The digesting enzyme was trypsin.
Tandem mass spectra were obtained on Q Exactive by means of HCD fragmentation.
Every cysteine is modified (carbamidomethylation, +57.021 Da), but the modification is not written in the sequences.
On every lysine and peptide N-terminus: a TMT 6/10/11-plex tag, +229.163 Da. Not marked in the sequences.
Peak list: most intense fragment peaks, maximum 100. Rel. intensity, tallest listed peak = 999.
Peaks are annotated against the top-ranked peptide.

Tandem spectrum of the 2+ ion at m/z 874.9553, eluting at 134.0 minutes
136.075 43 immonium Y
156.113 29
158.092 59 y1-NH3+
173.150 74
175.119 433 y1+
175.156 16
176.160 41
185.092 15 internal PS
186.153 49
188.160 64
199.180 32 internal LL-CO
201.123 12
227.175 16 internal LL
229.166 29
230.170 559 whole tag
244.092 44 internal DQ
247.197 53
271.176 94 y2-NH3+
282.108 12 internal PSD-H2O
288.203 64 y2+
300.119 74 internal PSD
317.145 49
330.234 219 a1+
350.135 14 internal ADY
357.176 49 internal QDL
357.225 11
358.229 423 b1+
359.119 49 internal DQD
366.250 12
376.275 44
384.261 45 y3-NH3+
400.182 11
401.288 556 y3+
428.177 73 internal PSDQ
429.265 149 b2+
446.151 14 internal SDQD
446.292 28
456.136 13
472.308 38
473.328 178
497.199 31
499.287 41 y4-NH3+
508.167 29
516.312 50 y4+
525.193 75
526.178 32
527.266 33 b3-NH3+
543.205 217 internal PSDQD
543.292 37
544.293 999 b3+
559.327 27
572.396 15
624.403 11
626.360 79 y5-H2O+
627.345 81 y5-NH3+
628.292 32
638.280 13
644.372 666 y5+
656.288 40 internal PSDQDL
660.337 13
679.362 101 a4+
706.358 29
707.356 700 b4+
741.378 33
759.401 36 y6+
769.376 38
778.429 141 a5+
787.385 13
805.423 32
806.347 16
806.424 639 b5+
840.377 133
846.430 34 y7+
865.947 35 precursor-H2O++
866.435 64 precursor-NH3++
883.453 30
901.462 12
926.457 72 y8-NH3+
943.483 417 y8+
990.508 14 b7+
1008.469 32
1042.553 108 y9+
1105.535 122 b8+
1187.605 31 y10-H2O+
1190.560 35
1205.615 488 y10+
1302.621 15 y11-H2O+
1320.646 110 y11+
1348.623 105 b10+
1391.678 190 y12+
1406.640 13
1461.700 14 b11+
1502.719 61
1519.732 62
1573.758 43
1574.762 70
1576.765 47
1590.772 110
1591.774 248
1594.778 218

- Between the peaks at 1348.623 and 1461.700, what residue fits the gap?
  The distance between the peaks is 113.077, which fits the residue mass of leucine or isoleucine (L/I), 113.084.

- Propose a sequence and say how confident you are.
  QADYVPSDQDLLR (prob. 0.99)